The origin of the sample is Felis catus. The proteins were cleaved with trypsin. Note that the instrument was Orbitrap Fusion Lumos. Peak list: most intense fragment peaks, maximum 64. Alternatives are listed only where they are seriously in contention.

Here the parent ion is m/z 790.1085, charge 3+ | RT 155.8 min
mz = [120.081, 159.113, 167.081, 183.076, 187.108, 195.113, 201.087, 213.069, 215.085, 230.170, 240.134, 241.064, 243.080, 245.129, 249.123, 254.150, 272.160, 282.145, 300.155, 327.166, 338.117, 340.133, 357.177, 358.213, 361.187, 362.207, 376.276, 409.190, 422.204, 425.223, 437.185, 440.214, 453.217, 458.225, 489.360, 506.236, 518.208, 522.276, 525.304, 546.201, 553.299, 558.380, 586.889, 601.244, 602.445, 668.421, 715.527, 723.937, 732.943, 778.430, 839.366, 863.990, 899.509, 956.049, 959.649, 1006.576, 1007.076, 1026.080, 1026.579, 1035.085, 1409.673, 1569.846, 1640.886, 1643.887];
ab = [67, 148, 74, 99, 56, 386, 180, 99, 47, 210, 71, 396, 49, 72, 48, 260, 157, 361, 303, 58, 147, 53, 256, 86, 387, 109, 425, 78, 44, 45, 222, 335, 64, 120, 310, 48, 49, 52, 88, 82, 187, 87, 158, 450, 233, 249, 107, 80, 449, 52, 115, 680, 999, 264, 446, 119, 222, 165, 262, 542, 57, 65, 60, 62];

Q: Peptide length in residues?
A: 19 residues.

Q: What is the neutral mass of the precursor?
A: 2367.304 Da, found by subtracting 1.00728 from the m/z and multiplying the difference by 3.

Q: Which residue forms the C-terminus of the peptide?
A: It is lysine (K).

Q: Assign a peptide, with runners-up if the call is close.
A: [Acetyl]-ASVGTLAFDEYGRPFLIIK[TMT6plex] (confident, 99%)

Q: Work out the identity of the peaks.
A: 899.51 (y13++); 863.99 (y12++); 1035.09 (y16++); 732.94 (y10++); 959.65 (y6); 376.28 (y1); 282.15 (b3-H2O); 440.21 (b5-H2O); 489.36 (y2); 300.16 (b3); 956.05 (y14++); 1026.58 (y16-NH3++); 357.18 (b4); 668.42 (y9++); 602.45 (y3); 1007.08 (y15++ 13C); 230.17 (cleaved tag); 553.30 (b6-H2O); 201.09 (b2); 1026.08 (y16-H2O++); 586.89 (y8++); 272.16 (a3); 159.11 (internal SV-CO); 458.23 (b5); 1006.58 (y15++); 715.53 (y4); 183.08 (b2-H2O); 558.38 (y7++); 358.21 (internal PFL); 723.94 (y10-H2O++); 245.13 (internal PF); 120.08 (immonium F); 1409.67 (b13); 187.11 (internal SV); 506.24 (internal EYGR)

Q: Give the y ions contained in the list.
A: y1, y2, y3, y4, y6, y7, y8, y9, y10, y12, y13, y14, y15 and y16.

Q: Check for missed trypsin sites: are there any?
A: No.

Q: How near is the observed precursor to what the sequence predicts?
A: -0.2 ppm, based on a calculated m/z of 790.1087.